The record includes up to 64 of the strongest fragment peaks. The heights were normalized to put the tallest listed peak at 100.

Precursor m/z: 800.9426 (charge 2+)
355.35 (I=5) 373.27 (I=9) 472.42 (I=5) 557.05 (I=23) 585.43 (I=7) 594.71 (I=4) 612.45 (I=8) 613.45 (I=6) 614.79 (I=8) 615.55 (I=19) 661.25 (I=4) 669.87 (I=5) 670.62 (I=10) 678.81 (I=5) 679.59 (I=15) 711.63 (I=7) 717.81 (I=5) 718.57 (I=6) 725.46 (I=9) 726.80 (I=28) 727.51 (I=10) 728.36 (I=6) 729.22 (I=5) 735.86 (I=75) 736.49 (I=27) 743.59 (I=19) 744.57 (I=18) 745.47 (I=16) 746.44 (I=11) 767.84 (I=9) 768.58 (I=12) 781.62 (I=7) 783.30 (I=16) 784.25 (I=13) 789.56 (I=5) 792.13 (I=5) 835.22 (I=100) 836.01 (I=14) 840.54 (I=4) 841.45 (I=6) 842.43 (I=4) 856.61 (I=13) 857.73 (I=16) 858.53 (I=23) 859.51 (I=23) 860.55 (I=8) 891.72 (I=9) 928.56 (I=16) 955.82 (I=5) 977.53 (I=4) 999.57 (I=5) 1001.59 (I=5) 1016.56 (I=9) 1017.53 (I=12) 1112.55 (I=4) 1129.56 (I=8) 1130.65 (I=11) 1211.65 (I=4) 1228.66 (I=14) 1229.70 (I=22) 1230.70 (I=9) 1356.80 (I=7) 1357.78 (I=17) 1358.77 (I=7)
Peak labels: 373.27 = y3, 472.42 = y4, 585.43 = y5, 743.59 = y7, 856.61 = y8, 745.47 = b7, 858.53 = b8, 1016.56 = b10, 1129.56 = b11, 1228.66 = b12, 1356.80 = b13, 355.35 = y3-H2O, 725.46 = y7-H2O, 840.54 = b8-H2O, 841.45 = b8-NH3, 999.57 = b10-NH3, 1112.55 = b11-NH3, 1211.65 = b12-NH3, 792.13 = parent-H2O²⁺
Candidates, best first: {"QEGMEGLLGTLVQLL": "good"}
Formula: C70H121N17O23S | Precursor mass error: +10.3 ppm | Intensity explained: 21% | Backbone bonds with an ion: 6 of 14 | Protein match: Catenin beta-1 (CTNNB1, P35222) | Residues: 395-409 | Protein's organism: Homo sapiens | Neutral mass: 1599.871 Da

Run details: The sample under study is from Homo sapiens. Experimental condition: strain: HEK293T; material: cells, streptavidin pull-down of biotinylated proteins; genotype: BioID-CTNNB1 fusion, transient; treatment: biotin; dose: 50 µM biotin; time: 18 h biotin labelling; medium: DMEM with 10% fetal bovine serum. The digestion used trypsin. Precursors were fragmented using CID; instrument: LTQ Orbitrap Velos. Fragment tolerance: 0.5 m/z.